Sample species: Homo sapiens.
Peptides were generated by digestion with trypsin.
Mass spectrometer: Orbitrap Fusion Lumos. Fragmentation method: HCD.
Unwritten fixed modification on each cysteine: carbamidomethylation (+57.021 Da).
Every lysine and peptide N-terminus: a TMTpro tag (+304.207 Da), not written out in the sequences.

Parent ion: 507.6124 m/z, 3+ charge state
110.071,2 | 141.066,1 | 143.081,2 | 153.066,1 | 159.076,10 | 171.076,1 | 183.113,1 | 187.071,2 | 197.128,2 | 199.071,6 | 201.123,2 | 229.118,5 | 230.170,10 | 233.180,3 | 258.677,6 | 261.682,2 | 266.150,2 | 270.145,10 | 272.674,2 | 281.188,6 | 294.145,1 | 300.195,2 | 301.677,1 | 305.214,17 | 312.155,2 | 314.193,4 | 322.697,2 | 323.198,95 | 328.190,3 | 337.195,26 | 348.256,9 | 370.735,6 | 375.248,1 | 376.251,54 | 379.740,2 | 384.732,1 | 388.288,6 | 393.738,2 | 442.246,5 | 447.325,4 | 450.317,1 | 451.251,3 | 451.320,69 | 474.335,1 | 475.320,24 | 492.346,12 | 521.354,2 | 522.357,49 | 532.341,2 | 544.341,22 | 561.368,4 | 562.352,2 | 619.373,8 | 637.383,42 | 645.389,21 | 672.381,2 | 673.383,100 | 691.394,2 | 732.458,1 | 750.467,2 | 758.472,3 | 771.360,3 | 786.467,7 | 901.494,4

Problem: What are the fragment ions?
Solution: y1 = 451.320, y2 = 522.357, y2^2 = 261.682, y3 = 637.383, y4 = 750.467, b1 = 376.251, b2 = 475.320, b4 = 771.360, y3-H2O = 619.373, y4-H2O = 732.458, b3-H3PO4 = 544.341, b4-H3PO4 = 673.383, b5-H3PO4 = 786.467, b6-H3PO4 = 901.494, a1 = 348.256, a2 = 447.325, internal DA-CO = 159.076, internal DA = 187.071, internal LD-CO = 201.123, internal LD = 229.118, cleaved tag = 305.214

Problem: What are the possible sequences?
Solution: AVS(+79.97)ELDAK
P(correct): 99%
Alternative assignments: -

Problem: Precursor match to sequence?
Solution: Error +0.6 ppm vs. calculated m/z 507.6121.

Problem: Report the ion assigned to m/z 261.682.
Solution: m/z 261.682 is y2^2: the last 2 residues (AK), charge 2+.